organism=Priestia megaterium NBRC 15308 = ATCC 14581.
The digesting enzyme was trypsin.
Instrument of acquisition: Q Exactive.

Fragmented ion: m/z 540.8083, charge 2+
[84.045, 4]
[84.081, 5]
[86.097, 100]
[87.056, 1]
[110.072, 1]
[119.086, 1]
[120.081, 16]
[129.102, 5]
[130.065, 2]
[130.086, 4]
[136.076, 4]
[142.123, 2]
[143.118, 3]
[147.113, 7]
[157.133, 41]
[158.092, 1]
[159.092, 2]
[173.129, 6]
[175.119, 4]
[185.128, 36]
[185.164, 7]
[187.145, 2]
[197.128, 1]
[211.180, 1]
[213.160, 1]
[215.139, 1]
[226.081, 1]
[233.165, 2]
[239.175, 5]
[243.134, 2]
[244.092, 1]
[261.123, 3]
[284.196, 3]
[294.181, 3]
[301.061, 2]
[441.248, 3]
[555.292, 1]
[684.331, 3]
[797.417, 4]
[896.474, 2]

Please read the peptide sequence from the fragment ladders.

With m/z 540.8083 and charge 2+, the precursor has a neutral mass of 1079.602 Da.

Starting from water plus a proton (19.018), the y series reads from the C-terminus:
y1 147.113: +128.095 = K
y2 294.181: +147.068 = F
y3 441.248: +147.067 = F
y4 555.292: +114.044 = N
y5 684.331: +129.039 = E
y6 797.417: +113.086 = L/I
y7 896.474: +99.057 = V
Step from the final y ion to the whole peptide (MH+): 184.14 = a gap that may be A + L/I (this step gives no order)

With a proton (1.007) as the starting point, the b ladder from the N-terminus reads:
b2 185.128: +184.121 = a gap that may be A + L/I (this step gives no order)
b3 284.196: +99.068 = V

These singly charged ions give only part of the sequence: <184.121>VLENFFK. L = Leu or Ile.

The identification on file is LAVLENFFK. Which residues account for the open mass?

- LA: calculated 184.121, observed 184.121
Calculated mass 1079.602 Da; observed 1079.602 Da.

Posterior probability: 99%
Ion assignments: 86.097 [immonium L/I], 157.133 [a2], 185.128 [b2], 120.081 [immonium F], 147.113 [y1], 185.164 [int VL-CO], 129.102 [y1-H2O], 84.081 [immonium K-NH3], 797.417 [y6], 130.086 [y1-NH3], 84.045 [immonium E-H2O], 294.181 [y2], 684.331 [y5], 441.248 [y3], 284.196 [b3], 243.134 [int LE], 896.474 [y7], 555.292 [y4], 215.139 [int LE-CO], 87.056 [immonium N], 244.092 [int EN], 226.081 [int EN-H2O], 213.160 [int VL]